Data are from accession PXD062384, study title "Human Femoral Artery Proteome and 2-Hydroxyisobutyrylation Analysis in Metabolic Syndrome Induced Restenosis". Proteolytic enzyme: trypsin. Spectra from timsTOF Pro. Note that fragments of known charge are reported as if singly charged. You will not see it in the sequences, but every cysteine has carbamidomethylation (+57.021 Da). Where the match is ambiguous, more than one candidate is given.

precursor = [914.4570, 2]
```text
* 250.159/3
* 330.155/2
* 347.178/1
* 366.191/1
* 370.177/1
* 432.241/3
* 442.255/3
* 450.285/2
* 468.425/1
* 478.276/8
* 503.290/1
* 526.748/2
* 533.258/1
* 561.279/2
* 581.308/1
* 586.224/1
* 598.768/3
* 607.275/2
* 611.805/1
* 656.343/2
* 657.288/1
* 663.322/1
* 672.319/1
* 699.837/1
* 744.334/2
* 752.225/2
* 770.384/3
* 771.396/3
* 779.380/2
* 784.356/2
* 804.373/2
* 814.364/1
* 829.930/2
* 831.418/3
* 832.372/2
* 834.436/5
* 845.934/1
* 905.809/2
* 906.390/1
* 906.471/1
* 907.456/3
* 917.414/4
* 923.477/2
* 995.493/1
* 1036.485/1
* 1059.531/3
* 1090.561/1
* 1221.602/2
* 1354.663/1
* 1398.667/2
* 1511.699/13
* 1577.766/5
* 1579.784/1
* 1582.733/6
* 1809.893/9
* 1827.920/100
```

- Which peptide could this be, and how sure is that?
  {"HLNLEYHSSMIADAVK": "firm"}

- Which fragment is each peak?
  - y4, 432.24
- y5, 503.29
- y8, 834.44
- y11, 1221.60
- y14, 1577.77
- y15^2, 845.93
- b4, 478.28
- b6, 770.38
- b7, 907.46
- b11^2, 663.32
- b13, 1511.70
- b14, 1582.73
- b3-H2O, 347.18
- a4, 450.29
- precursor, 1827.92

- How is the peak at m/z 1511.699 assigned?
  Peak at m/z 1511.699, assigned b13: the first 13 residues (HLNLEYHSSMIAD), charge 1+.

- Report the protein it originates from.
  Isocitrate dehydrogenase [NAD] subunit beta, mitochondrial (IDH3B, O43837), residues 335 to 350.

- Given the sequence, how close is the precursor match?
  From the calculated m/z, 914.4565, an error of +0.5 ppm follows.